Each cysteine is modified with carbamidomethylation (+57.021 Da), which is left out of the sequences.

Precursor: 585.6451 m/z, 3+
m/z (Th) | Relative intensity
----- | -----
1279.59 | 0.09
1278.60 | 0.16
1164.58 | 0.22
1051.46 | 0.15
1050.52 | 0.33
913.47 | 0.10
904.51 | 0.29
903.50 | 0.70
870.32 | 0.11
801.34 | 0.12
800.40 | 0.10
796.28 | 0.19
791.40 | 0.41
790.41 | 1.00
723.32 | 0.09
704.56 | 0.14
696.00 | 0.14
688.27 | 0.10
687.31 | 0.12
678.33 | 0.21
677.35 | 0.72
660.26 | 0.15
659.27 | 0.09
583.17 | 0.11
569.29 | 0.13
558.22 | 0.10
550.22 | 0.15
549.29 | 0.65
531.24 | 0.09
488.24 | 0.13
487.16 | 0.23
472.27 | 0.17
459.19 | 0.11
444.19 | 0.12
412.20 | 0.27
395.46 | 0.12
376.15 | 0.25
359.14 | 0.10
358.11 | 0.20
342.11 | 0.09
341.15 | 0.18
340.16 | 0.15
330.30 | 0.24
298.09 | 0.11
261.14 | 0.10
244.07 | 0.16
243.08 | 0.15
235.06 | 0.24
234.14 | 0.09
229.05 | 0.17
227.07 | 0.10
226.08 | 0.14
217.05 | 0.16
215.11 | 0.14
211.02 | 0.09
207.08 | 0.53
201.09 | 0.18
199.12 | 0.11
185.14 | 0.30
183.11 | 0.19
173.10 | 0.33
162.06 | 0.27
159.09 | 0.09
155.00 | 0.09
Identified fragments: 185.14 -> y1, 207.08 -> a2, 217.05 -> b2-H2O, 235.06 -> b2, 298.09 -> y2, 412.20 -> y3, 459.19 -> b4-H2O, 549.29 -> y4, 550.22 -> y4 M+1, 660.26 -> y5-NH3, 677.35 -> y5, 678.33 -> y5 M+1, 687.31 -> b6-H2O, 704.56 -> y11(2+), 790.41 -> y6, 791.40 -> y6 M+1, 903.50 -> y7, 904.51 -> y7 M+1, 1050.52 -> y8, 1051.46 -> y8 M+1, 1164.58 -> y9, 1278.60 -> y10, 1279.59 -> y10 M+1
Hits: {"FSLENNFLLQHNIR[+10.0083]": "99%"}
Theoretical neutral mass: 1753.9139 Da
Mass error: -0.3 ppm
Protein: Signal transducer and activator of transcription 1-alpha/beta (STAT1, P42224)
Order not shown by the fragments: F1-S2

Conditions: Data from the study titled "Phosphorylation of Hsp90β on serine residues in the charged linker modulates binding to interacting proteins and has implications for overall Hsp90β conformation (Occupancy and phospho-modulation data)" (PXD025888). Taxon: Homo sapiens. Instrument of acquisition: Orbitrap Fusion. Fragment tolerance: 0.5 m/z.